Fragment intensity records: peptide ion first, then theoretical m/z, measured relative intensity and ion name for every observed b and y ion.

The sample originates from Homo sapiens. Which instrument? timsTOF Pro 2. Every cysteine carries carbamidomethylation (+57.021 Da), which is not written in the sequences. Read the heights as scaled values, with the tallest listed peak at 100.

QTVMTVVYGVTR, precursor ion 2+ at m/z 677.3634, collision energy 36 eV
230.114[100] "b2"
432.257[75] "y4"
460.222[54] "b4"
595.320[70] "y5"
660.339[52] "b6"
694.388[85] "y6"
793.457[68] "y7"
894.504[90] "y8"
1025.545[74] "y9"
1078.560[10] "b10"
1124.613[75] "y10"
1225.661[22] "y11"

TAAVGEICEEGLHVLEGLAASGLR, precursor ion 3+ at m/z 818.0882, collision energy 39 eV
173.092[36] "b2"
244.129[86] "b3"
343.198[62] "b4"
400.219[16] "b5"
432.257[14] "y4"
503.294[13] "y5"
529.262[31] "b6"
543.319[34] "y11++"
574.331[32] "y6"
611.849[48] "y12++"
642.346[52] "b7"
668.391[23] "y13++"
687.415[36] "y7"
696.902[26] "y14++"
744.436[16] "y8"
761.423[38] "y15++"
802.376[47] "b8"
825.944[59] "y16++"
873.479[43] "y9"
905.959[35] "y17++"
962.501[59] "y18++"
986.563[48] "y10"
1027.023[33] "y19++"
1054.520[41] "b21++"
1055.533[100] "y20++"
1085.631[34] "y11"
1105.068[82] "y21++"
1140.586[24] "y22++"
1176.105[34] "y23++"
1222.690[24] "y12"
1392.796[28] "y14"
1521.838[36] "y15"
1650.881[48] "y16"

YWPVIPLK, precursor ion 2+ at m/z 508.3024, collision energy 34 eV
260.197[60] "y2"
350.150[40] "b2"
357.250[100] "y3"
470.334[6] "y4"
666.455[35] "y6"

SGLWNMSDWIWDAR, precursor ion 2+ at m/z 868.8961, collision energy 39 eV
361.183[21] "y3"
444.224[18] "b4"
547.262[100] "y4"
558.267[63] "b5"
660.346[68] "y5"
689.308[21] "b6"
776.340[9] "b7"
846.426[45] "y6"
961.453[36] "y7"
1048.485[32] "y8"
1179.525[39] "y9"
1293.568[43] "y10"
1479.647[27] "y11"